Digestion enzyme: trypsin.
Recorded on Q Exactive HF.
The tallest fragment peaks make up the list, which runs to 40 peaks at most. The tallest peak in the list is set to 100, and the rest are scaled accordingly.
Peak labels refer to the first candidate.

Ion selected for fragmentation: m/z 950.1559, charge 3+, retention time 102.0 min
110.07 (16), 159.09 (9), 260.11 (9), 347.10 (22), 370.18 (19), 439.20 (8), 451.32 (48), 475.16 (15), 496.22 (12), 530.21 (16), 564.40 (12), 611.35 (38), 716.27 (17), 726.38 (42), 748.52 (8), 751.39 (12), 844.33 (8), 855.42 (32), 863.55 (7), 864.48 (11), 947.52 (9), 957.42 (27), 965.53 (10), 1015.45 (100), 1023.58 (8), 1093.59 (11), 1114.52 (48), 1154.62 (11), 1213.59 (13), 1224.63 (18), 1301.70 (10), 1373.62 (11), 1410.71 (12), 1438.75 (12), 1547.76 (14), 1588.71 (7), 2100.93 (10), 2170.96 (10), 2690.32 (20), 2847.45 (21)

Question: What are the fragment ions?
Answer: 451.32 is y1 +K[+304.2071], 564.40 is y2 +I, 748.52 is y4 +AL, 863.55 is y5 +D, 1023.58 is y6 +C[+57.0215], 1154.62 is y7 +M, 1301.70 is y8 +F, 1438.75 is y9 +H, 751.39 is b4, 864.48 is b5 +L, 965.53 is b6 +T, 1093.59 is b7 +Q, 1224.63 is b8 +M, 1410.71 is b9 +W, 1547.76 is b10 +H, 2100.93 is b14, 947.52 is b6-H2O, 347.10 is int. C[+57.0215]DA, 110.07 is imm H, 159.09 is imm W

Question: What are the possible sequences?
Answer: {"[+304.2071]-GPEYLTQMWHFMC[+57.0215]DALIK[+304.2071]": "almost certain"}